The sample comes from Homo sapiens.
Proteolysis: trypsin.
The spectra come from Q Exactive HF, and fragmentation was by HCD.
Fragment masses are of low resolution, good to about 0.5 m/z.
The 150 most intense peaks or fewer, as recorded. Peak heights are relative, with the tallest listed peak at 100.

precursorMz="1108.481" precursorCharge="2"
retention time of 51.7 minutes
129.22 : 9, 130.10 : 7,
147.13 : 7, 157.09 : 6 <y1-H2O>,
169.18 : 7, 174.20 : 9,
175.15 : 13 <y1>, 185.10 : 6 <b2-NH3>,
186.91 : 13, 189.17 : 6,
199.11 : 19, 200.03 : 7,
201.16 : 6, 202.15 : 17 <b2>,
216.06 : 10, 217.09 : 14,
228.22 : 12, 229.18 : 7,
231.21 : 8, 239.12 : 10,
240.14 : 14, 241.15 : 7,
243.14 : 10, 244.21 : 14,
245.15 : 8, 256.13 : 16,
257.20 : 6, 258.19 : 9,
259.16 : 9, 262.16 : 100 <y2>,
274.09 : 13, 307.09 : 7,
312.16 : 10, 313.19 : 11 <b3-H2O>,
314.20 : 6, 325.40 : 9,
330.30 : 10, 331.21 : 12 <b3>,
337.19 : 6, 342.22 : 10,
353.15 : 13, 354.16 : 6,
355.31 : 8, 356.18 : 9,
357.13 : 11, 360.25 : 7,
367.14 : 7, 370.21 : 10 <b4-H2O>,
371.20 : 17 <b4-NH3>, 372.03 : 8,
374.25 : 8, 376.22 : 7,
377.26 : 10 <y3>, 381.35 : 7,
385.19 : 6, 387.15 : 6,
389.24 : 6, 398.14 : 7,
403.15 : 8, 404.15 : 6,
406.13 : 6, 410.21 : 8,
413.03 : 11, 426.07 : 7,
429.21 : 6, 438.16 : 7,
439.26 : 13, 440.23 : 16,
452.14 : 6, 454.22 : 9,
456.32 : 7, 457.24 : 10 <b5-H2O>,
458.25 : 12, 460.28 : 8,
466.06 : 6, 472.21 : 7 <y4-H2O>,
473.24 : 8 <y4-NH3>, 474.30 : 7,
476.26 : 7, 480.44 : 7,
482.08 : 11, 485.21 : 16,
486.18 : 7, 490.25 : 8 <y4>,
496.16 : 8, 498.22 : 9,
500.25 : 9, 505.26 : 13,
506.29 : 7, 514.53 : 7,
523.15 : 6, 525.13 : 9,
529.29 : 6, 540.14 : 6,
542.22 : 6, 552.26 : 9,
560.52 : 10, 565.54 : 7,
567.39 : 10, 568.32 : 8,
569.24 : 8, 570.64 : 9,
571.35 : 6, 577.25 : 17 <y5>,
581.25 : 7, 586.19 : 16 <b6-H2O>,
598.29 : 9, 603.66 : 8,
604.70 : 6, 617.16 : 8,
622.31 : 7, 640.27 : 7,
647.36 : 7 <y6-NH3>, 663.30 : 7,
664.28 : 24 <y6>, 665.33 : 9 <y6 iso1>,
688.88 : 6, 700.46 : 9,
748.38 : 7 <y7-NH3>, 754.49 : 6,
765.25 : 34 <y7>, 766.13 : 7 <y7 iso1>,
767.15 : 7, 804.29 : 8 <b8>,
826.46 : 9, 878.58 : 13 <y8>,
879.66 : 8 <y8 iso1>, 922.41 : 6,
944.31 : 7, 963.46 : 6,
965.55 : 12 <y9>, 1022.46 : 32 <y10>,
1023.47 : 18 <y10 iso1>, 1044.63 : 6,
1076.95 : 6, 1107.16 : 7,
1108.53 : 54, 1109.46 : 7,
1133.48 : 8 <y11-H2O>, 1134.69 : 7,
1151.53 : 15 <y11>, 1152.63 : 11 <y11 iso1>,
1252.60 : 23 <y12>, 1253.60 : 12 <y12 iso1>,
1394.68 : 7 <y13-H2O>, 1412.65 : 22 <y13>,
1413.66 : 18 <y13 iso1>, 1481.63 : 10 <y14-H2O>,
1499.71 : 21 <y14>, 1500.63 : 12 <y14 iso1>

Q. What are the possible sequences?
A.
  NSEGSELSC[Carbamidomethyl]TEGSLTSSLDSR	confident, 99%

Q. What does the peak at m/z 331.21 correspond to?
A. You are looking at b3 at m/z 331.21, which corresponds to the first 3 residues (NSE), charge 1+.

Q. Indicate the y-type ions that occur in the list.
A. y1, y2, y3, y4, y5, y6, y7, y8, y9, y10, y11, y12, y13 and y14.